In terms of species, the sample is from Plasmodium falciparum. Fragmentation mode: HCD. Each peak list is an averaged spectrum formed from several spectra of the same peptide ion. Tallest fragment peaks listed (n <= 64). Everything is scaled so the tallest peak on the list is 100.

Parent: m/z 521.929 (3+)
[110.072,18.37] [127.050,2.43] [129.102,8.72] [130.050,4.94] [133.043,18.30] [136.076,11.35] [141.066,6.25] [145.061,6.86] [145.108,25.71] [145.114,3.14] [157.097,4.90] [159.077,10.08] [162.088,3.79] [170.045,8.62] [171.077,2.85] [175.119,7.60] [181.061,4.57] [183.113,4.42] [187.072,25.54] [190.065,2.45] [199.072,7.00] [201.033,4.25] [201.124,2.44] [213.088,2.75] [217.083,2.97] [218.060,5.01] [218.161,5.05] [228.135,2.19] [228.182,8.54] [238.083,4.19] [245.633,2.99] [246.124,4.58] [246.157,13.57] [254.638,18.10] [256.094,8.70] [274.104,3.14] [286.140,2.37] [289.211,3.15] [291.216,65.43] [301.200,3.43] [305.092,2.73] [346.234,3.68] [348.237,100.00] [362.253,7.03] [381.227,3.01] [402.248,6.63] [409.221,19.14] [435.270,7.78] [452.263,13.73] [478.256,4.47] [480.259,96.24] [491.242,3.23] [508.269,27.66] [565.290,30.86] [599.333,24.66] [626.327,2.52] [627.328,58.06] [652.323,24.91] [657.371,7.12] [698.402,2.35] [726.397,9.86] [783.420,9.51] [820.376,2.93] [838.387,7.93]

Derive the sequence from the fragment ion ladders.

The neutral mass calculated from the precursor m/z 521.929 and charge 3+ is 1562.765 Da.

y series, C-terminal residue first, counted from water plus a proton (19.018):
y1 291.216: +272.198 = K(+144.10)
y2 348.237: +57.021 = G
y ion 508.269: +160.032 = possibly C + G
y ion 565.290: +57.021 = G
y ion 652.323: +87.033 = S
y ion 838.387: +186.064 = possibly W, or A + D, or E + G
Between the last y ion and the whole peptide (MH+): 725.39 = a gap, left open

The b-ion series, read from the N-terminus, with a start of 1.007 (one proton):
b1 246.157: +245.150 = T with the terminal +144.10
b2 409.221: +163.064 = Y
b3 480.259: +71.038 = A
b4 627.328: +147.069 = F
b5 726.397: +99.069 = V
b6 783.420: +57.023 = G

From b 783.420, y 652.323 and the neutral mass: 129.04 = E

Combined: (itraq4)-TYAFVGESG<gap 160.032>GK(itraq4). These steps give only the mass of each gap.

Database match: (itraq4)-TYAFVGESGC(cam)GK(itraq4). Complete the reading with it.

Gap 160.032 -> C(cam) (160.031)
Its calculated mass is 1562.764 Da, and the precursor gives 1562.765.

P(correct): 0.99
Identified fragments: 291.216 is y1, 348.237 is y2, 508.269 is y3, 254.638 is y3²⁺, 565.290 is y4, 652.323 is y5, 838.387 is y7, 246.157 is b1, 409.221 is b2, 480.259 is b3, 627.328 is b4, 726.397 is b5, 783.420 is b6, 491.242 is y3-NH3, 246.124 is y3-NH3²⁺, 820.376 is y7-H2O, 218.161 is a1, 381.227 is a2, 452.263 is a3, 599.333 is a4, 698.402 is a5, 127.050 is int SG-H2O, 129.102 is int VG-CO, 145.061 is int SG, 157.097 is int VG, 159.077 is int GE-CO, 187.072 is int GE, 190.065 is int GC(cam)-CO, 199.072 is int ES-H2O, 217.083 is int ES, 218.060 is int GC(cam), 256.094 is int GES-H2O, 274.104 is int GES, 286.140 is int VGE, 305.092 is int SGC(cam), 133.043 is immonium C(cam), 136.076 is immonium Y, 145.108 is tag ion